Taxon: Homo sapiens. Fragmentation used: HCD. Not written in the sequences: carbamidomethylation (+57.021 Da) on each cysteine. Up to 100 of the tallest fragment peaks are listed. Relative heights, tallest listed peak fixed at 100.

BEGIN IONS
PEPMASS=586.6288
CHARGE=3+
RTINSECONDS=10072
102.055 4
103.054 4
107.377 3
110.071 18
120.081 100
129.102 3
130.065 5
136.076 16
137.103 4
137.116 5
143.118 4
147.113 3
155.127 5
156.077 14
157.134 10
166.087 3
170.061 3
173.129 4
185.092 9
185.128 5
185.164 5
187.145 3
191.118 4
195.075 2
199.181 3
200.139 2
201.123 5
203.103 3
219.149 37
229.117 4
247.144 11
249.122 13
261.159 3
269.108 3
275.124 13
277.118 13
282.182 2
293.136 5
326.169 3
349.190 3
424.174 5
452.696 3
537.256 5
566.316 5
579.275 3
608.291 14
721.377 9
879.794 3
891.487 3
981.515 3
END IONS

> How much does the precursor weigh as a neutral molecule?
Neutral mass = 3 × (m/z − 1.00728) = 1756.865 Da.

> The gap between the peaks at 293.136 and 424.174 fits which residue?
The residue mass of methionine (M) is 131.040, which matches the gap of 131.038.

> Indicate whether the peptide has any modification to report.
No, there is none to report.

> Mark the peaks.
156.077 → y1 +H
293.136 → y2 +H
424.174 → y3 +M
537.256 → y4 +L
608.291 → y5 +A
721.377 → y6 +L
891.487 → y8 +GL
247.144 → b2 +FV
275.124 → y2-H2O
219.149 → a2
157.134 → int(LA-CO)
185.128 → int(LA)
249.122 → int(FE-CO)
269.108 → int(MH)
277.118 → int(FE)
102.055 → Imm-E
110.071 → Imm-H
120.081 → Imm-F

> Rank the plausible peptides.
FVFETENGLLALMHH
Conf.: firm
Close rivals: none close

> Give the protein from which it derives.
Ubiquitin carboxyl-terminal hydrolase 24 (USP24, Q9UPU5), residues 2473 to 2487.